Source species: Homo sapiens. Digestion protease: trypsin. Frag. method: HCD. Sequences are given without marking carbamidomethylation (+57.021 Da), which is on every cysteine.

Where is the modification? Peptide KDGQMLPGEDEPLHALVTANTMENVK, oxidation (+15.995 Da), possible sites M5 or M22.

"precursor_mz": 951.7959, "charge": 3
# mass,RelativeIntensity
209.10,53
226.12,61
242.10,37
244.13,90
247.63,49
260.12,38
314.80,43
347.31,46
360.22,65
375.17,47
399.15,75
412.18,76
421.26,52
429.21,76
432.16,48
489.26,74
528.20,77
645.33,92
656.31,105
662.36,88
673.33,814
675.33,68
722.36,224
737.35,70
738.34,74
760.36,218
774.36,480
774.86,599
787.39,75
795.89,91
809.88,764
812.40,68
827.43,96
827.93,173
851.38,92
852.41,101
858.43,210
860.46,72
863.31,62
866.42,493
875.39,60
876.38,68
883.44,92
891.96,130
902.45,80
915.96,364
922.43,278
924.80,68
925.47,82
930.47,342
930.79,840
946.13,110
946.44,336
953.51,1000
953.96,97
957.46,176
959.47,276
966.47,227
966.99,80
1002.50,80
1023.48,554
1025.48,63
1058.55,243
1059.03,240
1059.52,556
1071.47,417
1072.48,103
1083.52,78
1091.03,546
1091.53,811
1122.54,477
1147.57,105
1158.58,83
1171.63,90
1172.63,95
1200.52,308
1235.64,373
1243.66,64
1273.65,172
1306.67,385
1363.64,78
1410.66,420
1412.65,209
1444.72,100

Answer: M22 (KDGQMLPGEDEPLHALVTANTM(+15.99)ENVK). There is a fit between b6 at 673.33, b15++ at 809.88 and y9 at 1023.48 and M22, and none between b6 at 673.33, b15++ at 809.88 and y9 at 1023.48 and M5.

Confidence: high
Peak annotations:
| m/z | ion |
|---|---|
| 209.10 | HA internal |
| 226.12 | b2-H2O |
| 244.13 | b2 |
| 360.22 | y3 |
| 399.15 | PGED internal |
| 412.18 | b4-NH3 |
| 421.26 | HALV internal |
| 429.21 | b4 |
| 432.16 | DGQM internal |
| 489.26 | y4 |
| 645.33 | a6 |
| 656.31 | b6-NH3 |
| 673.33 | b6 |
| 722.36 | y13++ |
| 737.35 | y6 |
| 774.36 | b14++ |
| 774.86 | b14++ 13C |
| 809.88 | b15++ |
| 827.43 | y15++ |
| 827.93 | y15++ 13C |
| 851.38 | y7 |
| 858.43 | y8-CH4SO |
| 866.42 | b16++ |
| 883.44 | y16-NH3++ |
| 891.96 | y16++ |
| 915.96 | b17++ |
| 922.43 | y8 |
| 946.13 | precursor-NH3+++ |
| 957.46 | b18-H2O++ |
| 966.47 | b18++ |
| 1023.48 | y9 |
| 1058.55 | y10-CH4SO |
| 1059.03 | b20++ |
| 1071.47 | b10 |
| 1091.03 | y20++ |
| 1091.53 | y20++ 13C |
| 1122.54 | y10 |
| 1147.57 | y21++ |
| 1171.63 | y11-CH4SO |
| 1172.63 | y11-CH4SO 13C |
| 1200.52 | b11 |
| 1235.64 | y11 |
| 1306.67 | y12 |
| 1410.66 | b13 |